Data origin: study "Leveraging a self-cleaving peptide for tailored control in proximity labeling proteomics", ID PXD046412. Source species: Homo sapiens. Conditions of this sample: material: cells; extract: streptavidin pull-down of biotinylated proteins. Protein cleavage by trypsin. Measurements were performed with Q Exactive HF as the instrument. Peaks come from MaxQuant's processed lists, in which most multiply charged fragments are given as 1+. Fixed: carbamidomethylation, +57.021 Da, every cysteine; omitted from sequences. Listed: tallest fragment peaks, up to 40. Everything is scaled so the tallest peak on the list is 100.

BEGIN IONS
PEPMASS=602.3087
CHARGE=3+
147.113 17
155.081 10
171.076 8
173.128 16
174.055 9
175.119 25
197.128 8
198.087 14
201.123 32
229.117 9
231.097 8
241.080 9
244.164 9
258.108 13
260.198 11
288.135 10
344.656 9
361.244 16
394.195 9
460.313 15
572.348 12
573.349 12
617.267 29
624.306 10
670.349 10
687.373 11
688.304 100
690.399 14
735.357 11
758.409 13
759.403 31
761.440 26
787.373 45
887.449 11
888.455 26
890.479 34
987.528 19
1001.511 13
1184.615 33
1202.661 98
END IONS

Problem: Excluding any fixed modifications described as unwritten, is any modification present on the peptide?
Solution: Yes. Modification(s): oxidation on M1.

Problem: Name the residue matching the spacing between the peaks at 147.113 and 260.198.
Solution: A gap of 113.085 fits leucine or isoleucine (L/I), residue mass 113.084.

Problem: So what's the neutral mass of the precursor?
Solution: Neutral mass: 1803.904 Da; formula: (m/z − 1.00728) × 3.

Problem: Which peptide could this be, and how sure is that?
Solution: M(+15.99)SRPEAVQEATEVTLK
Match confidence: very high

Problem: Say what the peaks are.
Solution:
y1: 147.11
b2-CH4SO: 171.08
int(VT-CO): 173.13
int(VT): 201.12
int(EV): 229.12
int(TE): 231.10
int(QE): 258.11
y2: 260.20
b6++: 344.66
y3: 361.24
b7++: 394.20
y4: 460.31
b5: 617.27
b6-CH4SO: 624.31
b6: 688.30
y6: 690.40
y7: 761.44
b7: 787.37
y8: 890.48
y9-NH3: 1001.51